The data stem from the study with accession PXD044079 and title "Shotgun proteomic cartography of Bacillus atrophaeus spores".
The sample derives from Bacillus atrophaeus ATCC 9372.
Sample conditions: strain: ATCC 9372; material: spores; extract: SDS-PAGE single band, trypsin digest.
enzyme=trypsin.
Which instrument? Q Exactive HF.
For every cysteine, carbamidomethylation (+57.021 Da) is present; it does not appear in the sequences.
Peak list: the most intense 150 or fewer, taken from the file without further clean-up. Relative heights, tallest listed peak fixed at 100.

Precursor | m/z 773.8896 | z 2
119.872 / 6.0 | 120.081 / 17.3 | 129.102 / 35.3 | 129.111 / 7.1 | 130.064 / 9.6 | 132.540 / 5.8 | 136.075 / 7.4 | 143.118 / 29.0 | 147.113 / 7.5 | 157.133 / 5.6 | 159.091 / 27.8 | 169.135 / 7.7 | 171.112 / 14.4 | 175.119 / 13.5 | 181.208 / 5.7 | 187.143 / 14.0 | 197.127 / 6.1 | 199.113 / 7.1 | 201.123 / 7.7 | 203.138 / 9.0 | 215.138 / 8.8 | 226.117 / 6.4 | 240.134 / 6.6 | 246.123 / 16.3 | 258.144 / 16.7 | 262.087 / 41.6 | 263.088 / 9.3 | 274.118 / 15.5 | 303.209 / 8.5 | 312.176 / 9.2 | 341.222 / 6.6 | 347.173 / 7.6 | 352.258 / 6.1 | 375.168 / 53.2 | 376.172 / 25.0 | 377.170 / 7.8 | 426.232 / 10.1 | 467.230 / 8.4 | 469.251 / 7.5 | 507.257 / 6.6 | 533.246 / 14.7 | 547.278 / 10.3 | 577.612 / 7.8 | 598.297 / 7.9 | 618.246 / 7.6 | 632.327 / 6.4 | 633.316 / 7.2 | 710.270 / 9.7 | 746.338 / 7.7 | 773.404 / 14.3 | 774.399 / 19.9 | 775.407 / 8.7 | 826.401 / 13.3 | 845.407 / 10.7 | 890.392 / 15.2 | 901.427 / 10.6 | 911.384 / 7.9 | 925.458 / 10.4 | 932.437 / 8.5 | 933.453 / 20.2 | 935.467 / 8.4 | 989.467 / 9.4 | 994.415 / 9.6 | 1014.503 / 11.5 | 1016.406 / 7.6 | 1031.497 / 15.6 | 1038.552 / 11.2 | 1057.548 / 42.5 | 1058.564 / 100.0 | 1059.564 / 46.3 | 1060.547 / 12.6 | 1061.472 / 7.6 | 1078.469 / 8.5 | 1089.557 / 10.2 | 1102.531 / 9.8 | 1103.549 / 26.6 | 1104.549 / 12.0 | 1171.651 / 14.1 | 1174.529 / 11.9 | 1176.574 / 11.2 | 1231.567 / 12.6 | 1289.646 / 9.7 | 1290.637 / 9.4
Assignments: [(143.12, "a2"), (159.09, "W immonium"), (171.11, "b2"), (203.14, "y2"), (240.13, "b3-18"), (258.14, "b3"), (1103.55, "y10"), (1104.55, "y10 isotope"), (1231.57, "b11"), (1289.65, "y11")]
ID: AVSWTEDEKANLLA
Probability: 0.90
Mods: none
Theoretical neutral mass: 1545.7675 Da
Precursor error: -1.8 ppm
Cleavages seen: 5 of 13
Source protein: Acyl-CoA thioesterase (BATR1942_11975, A0ABN3ZB03)
Residues whose order the peaks leave open: A1-V2, T5-N11, L13-A14